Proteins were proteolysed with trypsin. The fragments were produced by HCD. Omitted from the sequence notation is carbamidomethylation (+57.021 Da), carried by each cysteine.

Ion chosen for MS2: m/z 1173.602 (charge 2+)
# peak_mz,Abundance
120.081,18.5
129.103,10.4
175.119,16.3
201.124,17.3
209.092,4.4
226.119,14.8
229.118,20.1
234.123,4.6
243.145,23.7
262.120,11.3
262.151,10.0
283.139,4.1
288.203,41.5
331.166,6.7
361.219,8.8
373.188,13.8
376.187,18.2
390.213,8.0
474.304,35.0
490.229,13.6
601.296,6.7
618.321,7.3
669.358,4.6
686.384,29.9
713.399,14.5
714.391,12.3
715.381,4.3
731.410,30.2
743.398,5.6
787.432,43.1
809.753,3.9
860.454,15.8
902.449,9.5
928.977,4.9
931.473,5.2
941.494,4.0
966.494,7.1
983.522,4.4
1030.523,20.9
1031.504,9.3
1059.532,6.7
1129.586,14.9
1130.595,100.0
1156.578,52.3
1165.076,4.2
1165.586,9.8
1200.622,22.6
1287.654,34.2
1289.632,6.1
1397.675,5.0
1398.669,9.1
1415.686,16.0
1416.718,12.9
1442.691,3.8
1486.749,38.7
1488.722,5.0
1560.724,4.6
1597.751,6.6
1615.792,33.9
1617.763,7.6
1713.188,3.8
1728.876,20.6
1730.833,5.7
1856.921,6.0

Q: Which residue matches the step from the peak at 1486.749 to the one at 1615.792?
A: That is a gap of 129.043, so it matches glutamate (E) (residue mass 129.043).

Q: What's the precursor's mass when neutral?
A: Using (m/z − 1.00728) × 2, the mass is 2345.189 Da.

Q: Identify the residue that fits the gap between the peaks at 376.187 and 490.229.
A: The match is asparagine (N): gap 114.042, residue mass 114.043.

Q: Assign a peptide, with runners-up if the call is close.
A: DLFNKLEAQSAVQDTPDIVSR
ID confidence: 0.99
Alternatives: n/a

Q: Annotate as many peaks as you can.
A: 120.081: Imm-F; 175.119: y1; 201.124: a2; 229.118: b2; 234.123: internal FN-CO; 243.145: internal NK; 262.120: internal FN; 262.151: y2; 361.219: y3; 376.187: b3; 390.213: internal FNK; 474.304: y4; 490.229: b4; 601.296: b5-NH3; 618.321: b5; 669.358: y6-NH3; 686.384: y6; 713.399: b6-H2O; 731.410: b6; 787.432: y7; 860.454: b7; 902.449: y8; 1030.523: y9; 1129.586: y10; 1200.622: y11; 1287.654: y12; 1486.749: y14; 1615.792: y15; 1728.876: y16

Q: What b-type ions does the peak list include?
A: b2, b3, b4, b5, b6 and b7.

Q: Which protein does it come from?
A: Phosphofurin acidic cluster sorting protein 2 (PACS2, Q86VP3), residues 616 to 636.